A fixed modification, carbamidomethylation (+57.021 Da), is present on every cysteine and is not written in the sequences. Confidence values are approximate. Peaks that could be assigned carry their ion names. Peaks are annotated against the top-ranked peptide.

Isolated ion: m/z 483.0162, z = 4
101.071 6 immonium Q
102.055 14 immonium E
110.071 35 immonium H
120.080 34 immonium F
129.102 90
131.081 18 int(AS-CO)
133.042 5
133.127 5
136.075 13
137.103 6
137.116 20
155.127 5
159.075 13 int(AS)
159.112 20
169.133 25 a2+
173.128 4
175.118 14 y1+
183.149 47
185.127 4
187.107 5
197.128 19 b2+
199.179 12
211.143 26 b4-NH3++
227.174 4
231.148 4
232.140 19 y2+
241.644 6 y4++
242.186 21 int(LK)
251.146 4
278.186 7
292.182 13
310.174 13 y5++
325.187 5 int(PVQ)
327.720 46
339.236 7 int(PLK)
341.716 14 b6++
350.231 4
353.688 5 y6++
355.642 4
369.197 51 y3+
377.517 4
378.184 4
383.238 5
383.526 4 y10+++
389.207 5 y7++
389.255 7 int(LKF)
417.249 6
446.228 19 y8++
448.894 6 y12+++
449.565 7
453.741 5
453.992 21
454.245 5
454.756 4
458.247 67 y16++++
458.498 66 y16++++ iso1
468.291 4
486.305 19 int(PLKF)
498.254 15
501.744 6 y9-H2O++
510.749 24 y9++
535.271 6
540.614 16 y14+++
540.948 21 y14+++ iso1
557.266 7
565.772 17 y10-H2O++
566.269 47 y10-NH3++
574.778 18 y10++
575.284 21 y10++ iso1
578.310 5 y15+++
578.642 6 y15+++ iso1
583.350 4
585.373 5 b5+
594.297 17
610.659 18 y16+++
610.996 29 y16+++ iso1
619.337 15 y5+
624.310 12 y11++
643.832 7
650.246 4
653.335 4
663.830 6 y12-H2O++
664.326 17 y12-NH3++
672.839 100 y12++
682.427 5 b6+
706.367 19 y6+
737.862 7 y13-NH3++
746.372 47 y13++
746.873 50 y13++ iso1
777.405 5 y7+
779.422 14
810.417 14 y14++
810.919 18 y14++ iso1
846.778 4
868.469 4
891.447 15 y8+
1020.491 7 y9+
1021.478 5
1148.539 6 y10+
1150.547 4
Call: VPLKFPVQENASHLHGR
Conf.: 99%
Competing matches: n/a
Mods: none | Chemical formula: C87H137N27O23 | Calculated mass: 1928.0381 Da | Precursor error: -1.2 ppm | Share of listed intensity explained: 70% | Bond coverage: 16 of 16 | Source protein: Ferry endosomal RAB5 effector complex subunit 3 (FERRY3, Q9NQ89) | Residues: 30-46 | Order not shown by the fragments: none

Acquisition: The sample analysed here came from Homo sapiens. Sample conditions: extract: whole proteome; method: triplex SILAC (light/medium/heavy), basic reversed-phase fractionation, Q Exactive; silac mix: light lenalidomide 1 uM, medium lenalidomide 10 uM, heavy DMSO; fraction: 16. Protein digestion was performed with trypsin. Fragmentation: HCD.